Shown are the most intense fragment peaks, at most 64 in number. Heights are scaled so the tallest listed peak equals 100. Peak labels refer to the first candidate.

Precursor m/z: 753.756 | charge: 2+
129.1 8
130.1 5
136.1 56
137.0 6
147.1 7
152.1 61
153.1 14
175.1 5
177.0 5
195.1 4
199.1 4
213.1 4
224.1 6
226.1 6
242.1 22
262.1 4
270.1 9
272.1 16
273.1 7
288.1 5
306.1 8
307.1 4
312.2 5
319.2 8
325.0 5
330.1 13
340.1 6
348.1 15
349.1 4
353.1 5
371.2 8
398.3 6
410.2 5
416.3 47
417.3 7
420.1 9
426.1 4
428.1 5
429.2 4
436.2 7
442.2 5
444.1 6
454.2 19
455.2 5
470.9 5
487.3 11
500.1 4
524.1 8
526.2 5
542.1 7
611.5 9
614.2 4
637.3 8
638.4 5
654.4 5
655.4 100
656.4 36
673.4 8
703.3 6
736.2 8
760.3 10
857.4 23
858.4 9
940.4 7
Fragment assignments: y1 +K = 147.1; y2 +D = 262.1; y3 +G = 319.2; y4 +P = 416.3; y5 +A = 487.3; y7 +SE = 703.3; y8 +G = 760.3; y9 +P = 857.4; b3 +S[Phospho]GD = 340.1; y1-H2O = 129.1; y4-H2O = 398.3; y10-H3PO4 = 940.4; b3-H3PO4 = 242.1; b4-H3PO4 = 371.2; a3 = 312.2; y4 13C = 417.3; y9 13C = 858.4
Sequences that fit:
1) S[Phospho]GDET[Phospho]PGSEAPGDK (confidence 99%)
Modified residues: phosphorylation on S1 and phosphorylation on T5; Molecular formula: C53H85N15O32P2; Calculated monoisotopic mass: 1505.4960 Da; Backbone bonds with an ion: 9 of 13; Protein match: Heterogeneous nuclear ribonucleoprotein U-like protein 2 (Hnrnpul2, Q00PI9); Residues: 159-172; Taxon: Mus musculus

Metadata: Taxonomy: Mus musculus. For these measurements the instrument was Orbitrap Fusion Lumos. Low-resolution MS/MS; allow 0.5 m/z on fragment masses.